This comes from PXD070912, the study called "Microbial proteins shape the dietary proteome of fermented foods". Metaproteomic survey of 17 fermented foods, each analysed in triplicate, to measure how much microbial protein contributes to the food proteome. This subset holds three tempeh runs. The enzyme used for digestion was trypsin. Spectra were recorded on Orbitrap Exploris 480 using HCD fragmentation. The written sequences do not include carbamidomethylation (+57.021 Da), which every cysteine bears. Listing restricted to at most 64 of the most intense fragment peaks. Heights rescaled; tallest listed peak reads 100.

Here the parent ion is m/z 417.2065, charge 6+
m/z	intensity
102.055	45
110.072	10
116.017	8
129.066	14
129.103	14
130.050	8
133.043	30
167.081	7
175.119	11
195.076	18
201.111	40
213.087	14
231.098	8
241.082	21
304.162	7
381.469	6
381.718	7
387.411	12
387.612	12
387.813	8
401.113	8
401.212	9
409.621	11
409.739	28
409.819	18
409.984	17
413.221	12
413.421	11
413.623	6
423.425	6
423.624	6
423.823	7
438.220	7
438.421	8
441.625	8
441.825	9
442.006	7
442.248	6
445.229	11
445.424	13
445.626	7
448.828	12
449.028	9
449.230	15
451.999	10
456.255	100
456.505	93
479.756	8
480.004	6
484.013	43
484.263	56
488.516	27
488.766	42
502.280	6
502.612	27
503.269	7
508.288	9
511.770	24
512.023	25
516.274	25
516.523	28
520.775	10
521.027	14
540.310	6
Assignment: EECEEGEIPRPRPRPQHPER
Estimated confidence: low, 60%
Next best: none close
Measured neutral mass: 2497.195 Da
Annotated peaks: {"a1": 102.06, "y3++": 201.11, "imm. C(cam)": 133.04, "b2-H2O": 241.08, "y1": 175.12, "imm. H": 110.07, "y3": 401.21, "y12+++": 508.29, "a2": 231.10, "b3-H2O": 401.11, "y2": 304.16}